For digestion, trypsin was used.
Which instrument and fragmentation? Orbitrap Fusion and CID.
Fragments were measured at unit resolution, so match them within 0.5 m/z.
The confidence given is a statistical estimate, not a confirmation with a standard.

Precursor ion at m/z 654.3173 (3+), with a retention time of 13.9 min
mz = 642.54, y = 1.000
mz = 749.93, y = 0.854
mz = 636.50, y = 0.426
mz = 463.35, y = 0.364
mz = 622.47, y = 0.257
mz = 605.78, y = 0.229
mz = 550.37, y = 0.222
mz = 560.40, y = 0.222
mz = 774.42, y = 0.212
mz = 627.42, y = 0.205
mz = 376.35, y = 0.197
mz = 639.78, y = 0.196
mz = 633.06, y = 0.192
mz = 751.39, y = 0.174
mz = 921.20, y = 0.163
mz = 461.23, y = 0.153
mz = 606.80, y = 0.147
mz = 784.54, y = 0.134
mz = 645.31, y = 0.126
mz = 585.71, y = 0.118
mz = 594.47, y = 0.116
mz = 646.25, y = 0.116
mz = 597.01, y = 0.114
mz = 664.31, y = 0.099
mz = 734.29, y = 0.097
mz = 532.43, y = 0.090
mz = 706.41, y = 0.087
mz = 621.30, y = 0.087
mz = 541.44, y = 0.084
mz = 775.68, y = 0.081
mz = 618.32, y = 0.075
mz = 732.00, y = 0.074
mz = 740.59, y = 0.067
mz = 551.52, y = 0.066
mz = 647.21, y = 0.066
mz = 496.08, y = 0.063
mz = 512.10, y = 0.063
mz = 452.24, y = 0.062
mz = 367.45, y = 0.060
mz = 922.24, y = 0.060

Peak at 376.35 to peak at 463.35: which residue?
Gap 87.00: serine (S), residue mass 87.03.

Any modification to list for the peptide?
Yes: a TMT 6/10/11-plex tag on the N-terminus, oxidation on M6, carbamidomethylation on C7 and a TMT 6/10/11-plex tag on K13.

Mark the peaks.
376.35: y1+ +K(tmt)
463.35: y2+ +S
550.37: y3+ +S
664.31: y4+ +N
751.39: y5+ +S
594.47: y8++ +M(ox)C(cam)E
774.42: b5+
461.23: b6++ +M(ox)
541.44: b7++ +C(cam)
605.78: b8++ +E
706.41: b10++ +SN
749.93: b11++ +S
734.29: y5-NH3+
452.24: b6-H2O++
784.54: b12-H2O++
618.32: a4+
532.43: b7-H2O++ or y3-H2O+
551.52: y3+ iso1

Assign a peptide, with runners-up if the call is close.
(tmt)-VSETQM(ox)C(cam)ESNSSK(tmt) - 99%

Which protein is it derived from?
G patch domain-containing protein 8 (GPATCH8, Q9UKJ3), residues 502 to 514.

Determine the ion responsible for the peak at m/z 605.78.
The ion b8++ accounts for m/z 605.78: the first 8 residues (VSETQMCE), charge 2+.

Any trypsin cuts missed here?
The peptide contains none.